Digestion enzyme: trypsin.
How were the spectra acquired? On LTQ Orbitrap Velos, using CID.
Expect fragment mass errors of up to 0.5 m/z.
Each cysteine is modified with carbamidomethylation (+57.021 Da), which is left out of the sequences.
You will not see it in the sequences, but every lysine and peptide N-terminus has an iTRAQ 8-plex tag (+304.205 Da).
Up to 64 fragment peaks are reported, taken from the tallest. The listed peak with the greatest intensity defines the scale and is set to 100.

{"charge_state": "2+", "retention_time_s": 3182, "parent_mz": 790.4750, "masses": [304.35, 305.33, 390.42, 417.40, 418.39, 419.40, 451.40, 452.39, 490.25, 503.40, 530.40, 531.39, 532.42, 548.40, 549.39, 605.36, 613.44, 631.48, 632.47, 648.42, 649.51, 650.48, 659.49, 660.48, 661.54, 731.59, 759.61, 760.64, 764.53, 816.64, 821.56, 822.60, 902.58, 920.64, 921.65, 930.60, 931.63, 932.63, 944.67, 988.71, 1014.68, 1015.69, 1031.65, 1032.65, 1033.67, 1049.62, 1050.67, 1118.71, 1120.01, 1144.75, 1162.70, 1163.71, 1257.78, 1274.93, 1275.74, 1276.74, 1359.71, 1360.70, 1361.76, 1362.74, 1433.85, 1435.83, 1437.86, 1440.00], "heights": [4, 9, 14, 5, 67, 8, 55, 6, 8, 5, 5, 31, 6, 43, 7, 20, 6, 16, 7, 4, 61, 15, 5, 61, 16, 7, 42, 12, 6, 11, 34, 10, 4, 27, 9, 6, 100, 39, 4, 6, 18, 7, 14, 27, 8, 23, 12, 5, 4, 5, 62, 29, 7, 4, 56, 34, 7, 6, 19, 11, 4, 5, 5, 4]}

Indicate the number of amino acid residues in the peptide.
A total of 9 residues.

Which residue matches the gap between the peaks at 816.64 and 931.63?
A residue mass of 115.03, that of aspartate (D), matches the observed gap of 114.99.

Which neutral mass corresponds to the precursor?
By the relation M = (m/z − 1.00728) × 2, M is 1578.935 Da.

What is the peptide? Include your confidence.
IIEVGDTPK (99%)

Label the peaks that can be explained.
y1 = 451.40, y2 = 548.40, y3 = 649.51, y4 = 764.53, y5 = 821.56, y6 = 920.64, y7 = 1049.62, y8 = 1162.70, b1 = 418.39, b2 = 531.39, b3 = 660.48, b4 = 759.61, b5 = 816.64, b6 = 931.63, b7 = 1032.65, y2-H2O = 530.40, y3-H2O = 631.48, y6-H2O = 902.58, y7-H2O = 1031.65, y8-H2O = 1144.75, b7-H2O = 1014.68, a1 = 390.42, a2 = 503.40, a4 = 731.59, b1 iso1 = 419.40, y1 iso1 = 452.39, b2 iso1 = 532.42, y2 iso1 = 549.39, y3 iso1 = 650.48, b3 iso1 = 661.54, b4 iso1 = 760.64, y5 iso1 = 822.60, y6 iso1 = 921.65, b6 iso1 = 932.63, b7 iso1 = 1033.67, y7 iso1 = 1050.67, y8 iso1 = 1163.71

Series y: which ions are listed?
y1, y2, y3, y4, y5, y6, y7 and y8.